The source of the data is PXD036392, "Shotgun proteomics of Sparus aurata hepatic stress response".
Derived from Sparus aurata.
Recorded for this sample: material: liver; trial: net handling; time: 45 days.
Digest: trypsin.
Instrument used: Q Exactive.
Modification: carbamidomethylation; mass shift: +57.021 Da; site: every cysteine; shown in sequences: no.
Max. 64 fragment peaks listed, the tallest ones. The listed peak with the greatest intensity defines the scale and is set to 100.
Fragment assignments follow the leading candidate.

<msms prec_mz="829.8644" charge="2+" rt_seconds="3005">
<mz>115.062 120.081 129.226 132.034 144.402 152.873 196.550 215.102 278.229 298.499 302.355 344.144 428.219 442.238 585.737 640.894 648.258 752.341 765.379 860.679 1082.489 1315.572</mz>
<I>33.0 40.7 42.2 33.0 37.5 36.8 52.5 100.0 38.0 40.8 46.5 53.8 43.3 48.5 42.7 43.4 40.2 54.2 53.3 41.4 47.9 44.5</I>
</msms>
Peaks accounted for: [(120.081, "immonium F"), (215.102, "b2"), (344.144, "b3"), (752.341, "y6"), (1315.572, "y12")]
Possible peptides: {"VDEFSGSNADTLM(+15.99)EK": "tentative, 60%"}
Measured neutral mass: 1657.714 Da